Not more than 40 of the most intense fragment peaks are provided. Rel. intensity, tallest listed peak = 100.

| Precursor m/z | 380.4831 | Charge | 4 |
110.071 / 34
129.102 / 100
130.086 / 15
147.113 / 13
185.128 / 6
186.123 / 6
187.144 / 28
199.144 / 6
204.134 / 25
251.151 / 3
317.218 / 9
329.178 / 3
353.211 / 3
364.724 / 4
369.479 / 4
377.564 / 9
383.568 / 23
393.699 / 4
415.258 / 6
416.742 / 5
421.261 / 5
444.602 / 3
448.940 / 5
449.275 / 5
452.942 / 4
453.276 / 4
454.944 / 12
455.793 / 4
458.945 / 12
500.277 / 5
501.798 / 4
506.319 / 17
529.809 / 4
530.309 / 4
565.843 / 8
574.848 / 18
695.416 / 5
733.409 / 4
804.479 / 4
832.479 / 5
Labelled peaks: 147.113 (y1 +K), 204.134 (y2 +G), 317.218 (y3 +I), 455.793 (y9++), 506.319 (y10++ +T), 574.848 (y11++ +H), 383.568 (y11+++), 421.261 (y12+++ +I), 454.944 (y13+++ +T), 130.086 (y1-NH3), 186.123 (y2-H2O), 565.843 (y11-H2O++), 129.102 (a1), 251.151 (internal IH), 110.071 (imm(H))
Match: [Carbamidomethyl]-VTIHTARPGIVIGK
Confidence: probable, 85%
Other possibilities: something unlisted [outside chance, 15%]
PTMs: carbamidomethylation on the N-terminus
Elemental formula: C68H119N21O18
Theoretical neutral mass: 1517.9042 Da
Error: -0.6 ppm
Intensity explained: 67%
Neutral mass: 1517.903 Da
Order not shown by the fragments: A6-V11

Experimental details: Digest: trypsin. Ions fragmented via HCD.